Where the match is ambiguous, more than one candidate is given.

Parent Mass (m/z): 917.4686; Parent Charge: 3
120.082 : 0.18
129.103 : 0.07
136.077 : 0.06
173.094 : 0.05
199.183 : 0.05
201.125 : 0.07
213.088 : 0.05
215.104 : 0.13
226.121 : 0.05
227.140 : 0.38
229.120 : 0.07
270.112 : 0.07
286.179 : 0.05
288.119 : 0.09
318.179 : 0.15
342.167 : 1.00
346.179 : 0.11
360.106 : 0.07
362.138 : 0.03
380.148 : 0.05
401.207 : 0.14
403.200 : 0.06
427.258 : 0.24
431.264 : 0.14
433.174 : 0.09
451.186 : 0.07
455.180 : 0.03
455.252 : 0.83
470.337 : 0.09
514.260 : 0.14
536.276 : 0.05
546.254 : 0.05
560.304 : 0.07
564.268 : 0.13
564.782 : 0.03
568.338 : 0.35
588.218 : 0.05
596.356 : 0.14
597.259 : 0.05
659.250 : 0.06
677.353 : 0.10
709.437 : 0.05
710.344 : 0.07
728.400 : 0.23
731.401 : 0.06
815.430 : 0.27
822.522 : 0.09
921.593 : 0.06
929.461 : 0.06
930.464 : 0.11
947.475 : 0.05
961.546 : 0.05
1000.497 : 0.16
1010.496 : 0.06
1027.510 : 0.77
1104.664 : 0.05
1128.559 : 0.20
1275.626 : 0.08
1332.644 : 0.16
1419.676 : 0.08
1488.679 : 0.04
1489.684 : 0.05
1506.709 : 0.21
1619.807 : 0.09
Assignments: 318.18 is y3+, 431.26 is y4+, 560.30 is y5+, 728.40 is y7+, 815.43 is y8+, 930.46 is y9+, 1027.51 is y10+, 514.26 is y10++, 1128.56 is y11+, 564.78 is y11++, 1275.63 is y12+, 1332.64 is y13+, 1419.68 is y14+, 710.34 is y14++, 1506.71 is y15+, 1619.81 is y16+, 1010.50 is y20++, 227.14 is b2+, 342.17 is b3+, 455.25 is b4+, 568.34 is b5+, 731.40 is b6+, 947.48 is b8+, 129.10 is y1-H2O+, 1489.68 is y15-NH3+, 929.46 is b8-H2O+, 1000.50 is b9-H2O+, 427.26 is a4+, 173.09 is internal TA, 201.13 is internal IS, 213.09 is internal PD, 215.10 is internal VD, 229.12 is internal DL, 270.11 is internal DTA-H2O, 286.18 is internal TAI, 288.12 is internal DTA, 346.18 is internal FTP, 362.14 is internal YDT-H2O, 380.15 is internal YDT, 401.21 is internal DTAI, 403.20 is internal GFTP, 451.19 is internal YDTA, 120.08 is Imm-F, 136.08 is Imm-Y
Top candidate: [Formyl]-VVDLLYDTAIISSGFTPDSPAELGNK (confidence 0.90)
Modifications: formylation on the N-terminus; Molecular formula: C123H192N28O43; Matched intensity: 85%; Bond coverage: 19 of 25; Observed mass: 2749.384 Da; Residues whose order the peaks leave open: V1-V2, D7-T8, A9-I10, P20-A21, G24-K26

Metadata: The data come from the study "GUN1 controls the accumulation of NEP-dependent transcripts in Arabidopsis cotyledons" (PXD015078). Species sampled: Arabidopsis thaliana. Conditions of this sample: strain: Col-0; genotype: wild type; material: seedlings (cotyledons); treatment: lincomycin; time: 6 days after sowing; extract: soluble protein fraction. Peptides were generated by digestion with trypsin. MS/MS acquired on Q Exactive.